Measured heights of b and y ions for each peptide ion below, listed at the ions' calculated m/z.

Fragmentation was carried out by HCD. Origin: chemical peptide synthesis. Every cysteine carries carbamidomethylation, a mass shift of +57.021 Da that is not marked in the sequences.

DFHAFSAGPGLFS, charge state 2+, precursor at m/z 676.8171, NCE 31
253.118:0.69 y2
400.162:0.25 b3
465.709:0.08 b9++
471.199:0.34 b4
494.220:0.43 b10++
520.277:0.13 y5
550.762:0.08 b11++
618.267:0.33 b5
648.335:0.14 y7
705.299:0.16 b6
776.336:0.22 b7
833.358:0.46 b8
987.432:1.00 b10
1100.516:0.54 b11

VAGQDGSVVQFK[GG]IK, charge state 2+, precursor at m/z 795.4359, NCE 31
147.113:0.18 y1
171.113:0.41 b2
228.134:0.15 b3
260.197:0.20 y2
356.193:0.10 b4
471.220:0.12 b5
502.335:0.38 y3
560.330:0.06 y9++
615.273:0.04 b7
649.403:0.46 y4
681.872:0.06 y11++
710.383:0.11 y12++
714.342:0.11 b8
745.902:0.12 y13++
777.462:0.60 y5
813.410:0.05 b9
876.530:1.00 y6
975.599:0.44 y7
1062.631:0.34 y8
1088.537:0.06 b11
1119.652:0.61 y9
1234.679:0.67 y10
1419.759:0.12 y12

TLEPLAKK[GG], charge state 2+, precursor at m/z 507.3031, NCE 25
215.139:0.49 b2
261.156:0.02 y1
335.716:0.16 y5++
344.182:0.27 b3
389.251:0.04 y2
400.237:0.06 y6++
460.288:0.05 y3
573.372:0.03 y4
670.425:1.00 y5
799.467:0.34 y6

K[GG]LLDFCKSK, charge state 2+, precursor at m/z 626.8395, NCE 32
147.113:0.14 y1
234.145:0.20 y2
356.229:0.20 b2
362.240:0.13 y3
469.313:0.22 b3
522.270:0.18 y4
584.340:0.11 b4
669.339:0.32 y5
731.409:0.09 b5
784.366:0.44 y6
891.439:0.07 b6
897.450:1.00 y7
1010.534:0.33 y8
1019.534:0.04 b7

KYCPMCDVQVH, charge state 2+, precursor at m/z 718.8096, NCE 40
156.077:1.00 y1
255.145:0.18 y2
292.166:0.06 b2
383.204:0.04 y3
452.196:0.12 b3
478.177:0.02 b7++
482.272:0.04 y4
597.299:0.02 y5
680.289:0.03 b5
757.330:0.04 y6
888.370:0.02 y7
955.347:0.09 b7
985.423:0.03 y8
1054.416:0.02 b8
1182.474:0.02 b9

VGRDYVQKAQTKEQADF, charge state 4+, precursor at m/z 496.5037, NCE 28
166.086:0.74 y1
214.616:0.02 b4++
281.113:0.10 y2
345.682:0.02 b6++
409.711:0.03 b7++
428.225:0.02 b4
473.759:0.02 b8++
501.935:0.01 b13+++
509.277:0.06 b9++
544.622:0.05 b14+++
568.301:0.11 b15+++
573.307:0.05 b10++
583.296:0.04 y10++
591.289:0.08 b5
606.643:1.00 b16+++
623.831:0.05 b11++
628.646:0.05 y16+++
647.325:0.04 y11++
687.878:0.02 b12++
690.357:0.07 b6
752.399:0.01 b13++
816.429:0.01 b14++
818.416:0.07 b7

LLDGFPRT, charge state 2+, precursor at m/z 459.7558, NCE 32
120.066:0.03 y1
227.175:0.09 b2
342.202:0.02 b3
373.219:0.12 y3
520.288:0.03 y4
577.309:0.53 y5
692.336:1.00 y6
805.420:0.22 y7